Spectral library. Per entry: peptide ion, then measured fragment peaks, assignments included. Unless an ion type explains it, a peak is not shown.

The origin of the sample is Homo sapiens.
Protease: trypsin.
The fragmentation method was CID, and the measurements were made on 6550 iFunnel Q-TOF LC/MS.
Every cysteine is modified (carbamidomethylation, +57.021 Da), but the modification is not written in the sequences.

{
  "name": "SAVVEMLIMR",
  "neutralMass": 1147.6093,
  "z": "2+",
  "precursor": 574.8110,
  "peaks": [
  {"mz": 72.08, "intensity": 100, "ann": "V immonium"},
  {"mz": 86.10, "intensity": 19, "ann": "L/I immonium"},
  {"mz": 131.08, "intensity": 9, "ann": "a2"},
  {"mz": 159.08, "intensity": 45, "ann": "b2"},
  {"mz": 171.15, "intensity": 10, "ann": "int. VV-CO"},
  {"mz": 175.12, "intensity": 5, "ann": "y1"},
  {"mz": 199.14, "intensity": 19, "ann": "int. VV"},
  {"mz": 258.14, "intensity": 27, "ann": "b3"},
  {"mz": 289.13, "intensity": 6, "ann": "y2-NH3"},
  {"mz": 306.16, "intensity": 15, "ann": "y2"},
  {"mz": 357.21, "intensity": 5, "ann": "b4"},
  {"mz": 419.24, "intensity": 11, "ann": "y3"},
  {"mz": 446.24, "intensity": 6, "ann": "y7²⁺"},
  {"mz": 495.77, "intensity": 6, "ann": "y8²⁺"},
  {"mz": 532.32, "intensity": 10, "ann": "y4"},
  {"mz": 663.36, "intensity": 14, "ann": "y5"},
  {"mz": 792.40, "intensity": 29, "ann": "y6"},
  {"mz": 891.48, "intensity": 21, "ann": "y7"},
  {"mz": 990.54, "intensity": 6, "ann": "y8"}
]
}
Match confidence: 0.99

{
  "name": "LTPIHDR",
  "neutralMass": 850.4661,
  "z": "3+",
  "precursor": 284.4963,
  "peaks": [
  {"mz": 70.07, "intensity": 20, "ann": "P immonium"},
  {"mz": 86.10, "intensity": 100, "ann": "L/I immonium"},
  {"mz": 110.07, "intensity": 12, "ann": "H immonium"},
  {"mz": 175.12, "intensity": 10, "ann": "y1"},
  {"mz": 187.14, "intensity": 64, "ann": "a2"},
  {"mz": 197.12, "intensity": 9, "ann": "b2-H2O"},
  {"mz": 253.09, "intensity": 7, "ann": "int. HD"},
  {"mz": 278.49, "intensity": 7, "ann": "parent-H2O³⁺"},
  {"mz": 290.15, "intensity": 13, "ann": "y2"},
  {"mz": 310.17, "intensity": 8, "ann": "y5-H2O²⁺"},
  {"mz": 319.18, "intensity": 55, "ann": "y5²⁺"},
  {"mz": 369.70, "intensity": 42, "ann": "y6²⁺"},
  {"mz": 427.20, "intensity": 30, "ann": "y3"},
  {"mz": 540.28, "intensity": 9, "ann": "y4"}
]
}
Match confidence: 0.99